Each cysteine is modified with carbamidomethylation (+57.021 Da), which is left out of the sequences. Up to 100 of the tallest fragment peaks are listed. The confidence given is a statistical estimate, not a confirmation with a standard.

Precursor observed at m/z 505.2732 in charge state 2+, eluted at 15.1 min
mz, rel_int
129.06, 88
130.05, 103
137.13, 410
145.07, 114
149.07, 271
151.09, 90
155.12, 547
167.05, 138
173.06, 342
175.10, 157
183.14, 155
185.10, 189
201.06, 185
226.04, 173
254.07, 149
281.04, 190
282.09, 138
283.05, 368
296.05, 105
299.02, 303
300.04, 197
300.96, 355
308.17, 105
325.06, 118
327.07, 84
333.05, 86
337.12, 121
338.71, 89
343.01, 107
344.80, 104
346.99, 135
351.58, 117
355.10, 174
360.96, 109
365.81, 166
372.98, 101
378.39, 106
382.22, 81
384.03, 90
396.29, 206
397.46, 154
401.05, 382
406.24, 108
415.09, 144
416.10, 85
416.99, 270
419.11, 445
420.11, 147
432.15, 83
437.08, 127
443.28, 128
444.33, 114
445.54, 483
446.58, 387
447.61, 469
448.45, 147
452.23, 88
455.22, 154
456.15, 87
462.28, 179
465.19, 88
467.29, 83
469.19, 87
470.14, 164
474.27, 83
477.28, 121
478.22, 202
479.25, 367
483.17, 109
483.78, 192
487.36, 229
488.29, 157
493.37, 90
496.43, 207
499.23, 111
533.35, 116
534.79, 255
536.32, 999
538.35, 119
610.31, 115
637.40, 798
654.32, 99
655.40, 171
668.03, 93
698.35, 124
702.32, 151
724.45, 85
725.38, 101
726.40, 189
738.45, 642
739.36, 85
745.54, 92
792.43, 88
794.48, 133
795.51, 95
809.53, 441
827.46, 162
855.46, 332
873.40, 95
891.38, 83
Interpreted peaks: 137.13 y1-H2O, 155.12 y1, 173.06 a2, 183.14 b2-H2O, 201.06 b2, 254.07 b3-H2O or y2, 355.10 b4-H2O, 382.22 y3, 462.28 y4-NH3, 474.27 b5, 479.25 y4, 496.43 prec-H2O++, 536.32 y5, 610.31 b7-H2O, 637.40 y6, 738.45 y7, 792.43 y8-NH3, 809.53 y8, 855.46 b9
Candidate sequences:
1. EAATTGPQVK(+8) | almost certain, 99%
Modifications: a heavy SILAC label on K10
Source protein: Zinc finger CCCH domain-containing protein 18 (ZC3H18, Q86VM9)
Location: 501-510
Residues whose order the peaks leave open: E1-A2, Q8-V9

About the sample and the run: Biological source: Homo sapiens. Conditions of this sample: strain: HEK293 Flp-In T-REx; material: whole cell lysate; medium: SILAC DMEM high glucose with 10% dialyzed FBS; time: 72 h after siRNA transfection; silac mix: TRABD siRNA versus non-targeting siRNA. Peptides were produced with trypsin as the protease. Spectra were acquired by HCD fragmentation; the instrument was Orbitrap Ascend. Fragments were measured at unit resolution, so match them within 0.5 m/z.